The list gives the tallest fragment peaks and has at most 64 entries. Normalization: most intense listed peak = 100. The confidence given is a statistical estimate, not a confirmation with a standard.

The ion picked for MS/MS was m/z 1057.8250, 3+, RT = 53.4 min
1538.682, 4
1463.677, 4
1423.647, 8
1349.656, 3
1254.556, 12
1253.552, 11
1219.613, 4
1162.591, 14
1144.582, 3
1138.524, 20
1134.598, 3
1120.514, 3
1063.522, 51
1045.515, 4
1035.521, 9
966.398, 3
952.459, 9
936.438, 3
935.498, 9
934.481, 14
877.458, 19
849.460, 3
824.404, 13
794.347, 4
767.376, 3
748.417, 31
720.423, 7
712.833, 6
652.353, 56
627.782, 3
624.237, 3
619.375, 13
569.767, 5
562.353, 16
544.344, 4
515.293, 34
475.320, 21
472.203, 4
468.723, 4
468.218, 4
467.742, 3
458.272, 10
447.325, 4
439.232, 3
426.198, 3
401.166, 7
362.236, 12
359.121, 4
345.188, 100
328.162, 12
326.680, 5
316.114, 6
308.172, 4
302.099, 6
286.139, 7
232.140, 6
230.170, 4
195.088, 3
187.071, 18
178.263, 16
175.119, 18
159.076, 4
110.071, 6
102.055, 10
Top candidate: (+304.21)-GLSGEEGEVGEDGLDGLDGEQGDHGIP(+15.99)GR
Confidence in the match: 90%
Also possible: n/a
Formula: C123[13C]7H204N36[15N]2O54; Calculated mass: 3170.4561 Da; Share of listed intensity explained: 89%; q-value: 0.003; Precursor neutral mass: 3170.453 Da
Assignments: imm. E 102.055, imm. H 110.071, internal-GE-CO 159.076, y1 175.119, internal-GE 187.071, internal-HG 195.088, y2 232.140, internal-GEV 286.139, internal-GED 302.099, internal-HGI 308.172, internal-GEE 316.114, y6^2+ 326.680, y3-NH3 328.162, y3 345.188, internal-GEDG 359.121, b1 362.236, internal-VGED 401.166, a2 447.325, y4 458.272, y9-NH3^2+ 468.218, y9-NH3^2+ isotope 468.723, b2 475.320, y5 515.293, b3-H2O 544.344, b3 562.353, y11^2+ 569.767, b4 619.375, y6 652.353, a5 720.423, b5 748.417, y7 767.376, y8 824.404, a6 849.460, b6 877.458, b7 934.481, y9 952.459, b8-H2O 1045.515, b8 1063.522, y11-H2O 1120.514, a9 1134.598, y11 1138.524, b9-H2O 1144.582, b9 1162.591, b10 1219.613, y12 1253.552, y12 isotope 1254.556, y14 1423.647, b12 1463.677, y15 1538.682

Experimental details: Taxon: Mus musculus. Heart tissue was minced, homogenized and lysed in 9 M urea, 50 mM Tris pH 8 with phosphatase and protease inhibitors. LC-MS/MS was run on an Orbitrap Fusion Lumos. Sample conditions: material: heart. Peptides were generated by digestion with trypsin. The measurements used Orbitrap Fusion Lumos as the mass spectrometer and HCD for fragmentation.